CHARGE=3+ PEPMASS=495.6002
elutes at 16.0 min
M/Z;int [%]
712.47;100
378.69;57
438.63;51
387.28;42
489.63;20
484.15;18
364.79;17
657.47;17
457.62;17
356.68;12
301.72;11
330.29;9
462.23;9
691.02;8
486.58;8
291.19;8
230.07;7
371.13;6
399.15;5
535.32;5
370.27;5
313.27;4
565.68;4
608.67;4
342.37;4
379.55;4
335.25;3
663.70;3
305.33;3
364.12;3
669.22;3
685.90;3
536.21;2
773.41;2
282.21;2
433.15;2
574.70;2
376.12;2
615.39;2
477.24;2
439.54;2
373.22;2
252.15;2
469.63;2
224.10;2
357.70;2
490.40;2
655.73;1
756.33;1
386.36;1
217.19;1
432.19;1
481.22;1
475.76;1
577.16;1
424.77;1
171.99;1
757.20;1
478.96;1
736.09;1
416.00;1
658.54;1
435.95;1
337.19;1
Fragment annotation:
y5 2+	356.68
b5-H2O 2+ or b5-NH3 2+	378.69
b5 2+	387.28
b4-NH3	399.15
y8 3+	438.63
y9 3+	457.62
precursor-H2O 3+	489.63
y6 2+	535.32
y4	615.39
y8 2+	657.47
y9 2+	685.90
y5	712.47
b5	773.41
ID: NGPFK[TMT6plex]PNYYR, 99%
PTMs: a TMT 6/10/11-plex tag on K5
Chemical formula: C67[13C]4H102N17[15N]O17
Theoretical neutral mass: 1483.7775 Da

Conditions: The study covers Homo sapiens and Mus musculus. Recorded for this sample: material: sorted blood reticulocytes; method: TMT multiplexed, SPS-MS3 with FAIMS; fraction: BPRP fraction 07. The peptides result from digestion with trypsin. The peptide ions were fragmented by CID. Fragment masses are of low resolution, good to about 0.5 m/z.